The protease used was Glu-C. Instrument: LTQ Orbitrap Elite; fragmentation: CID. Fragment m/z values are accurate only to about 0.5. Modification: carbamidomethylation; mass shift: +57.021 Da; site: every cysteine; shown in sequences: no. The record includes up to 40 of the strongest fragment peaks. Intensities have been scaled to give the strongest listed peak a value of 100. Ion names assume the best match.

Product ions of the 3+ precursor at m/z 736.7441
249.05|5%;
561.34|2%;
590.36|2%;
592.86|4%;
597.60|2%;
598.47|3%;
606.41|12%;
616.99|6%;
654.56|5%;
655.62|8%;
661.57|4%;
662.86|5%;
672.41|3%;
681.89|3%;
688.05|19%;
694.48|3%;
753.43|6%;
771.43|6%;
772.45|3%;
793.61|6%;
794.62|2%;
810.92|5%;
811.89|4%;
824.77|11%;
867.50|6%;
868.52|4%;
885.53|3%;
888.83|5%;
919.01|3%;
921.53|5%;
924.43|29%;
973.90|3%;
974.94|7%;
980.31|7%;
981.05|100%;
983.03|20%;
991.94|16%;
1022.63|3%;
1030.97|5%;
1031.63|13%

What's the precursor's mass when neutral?
2207.210 Da, the result of (m/z minus 1.00728) times 3.

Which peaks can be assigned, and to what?
249.05 (y2) | 561.34 (y5) | 598.47 (b10²⁺) | 688.05 (b19³⁺) | 694.48 (b6) | 753.43 (y7-H2O) | 771.43 (y7) | 772.45 (y7+i) | 793.61 (b7) | 794.62 (b7+i) | 824.77 (b15²⁺) | 867.50 (y8-H2O) | 885.53 (y8) | 921.53 (b8) | 924.43 (b17²⁺) | 981.05 (b18²⁺) | 991.94 (y18²⁺) | 1030.97 (b19²⁺)

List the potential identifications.
IIPRTLVQNCGANPIKALTE
Match confidence: 99%

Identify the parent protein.
T-complex protein 1 subunit gamma (cct3, O74341), residues 444 to 463.

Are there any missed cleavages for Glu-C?
Missed cleavages: none.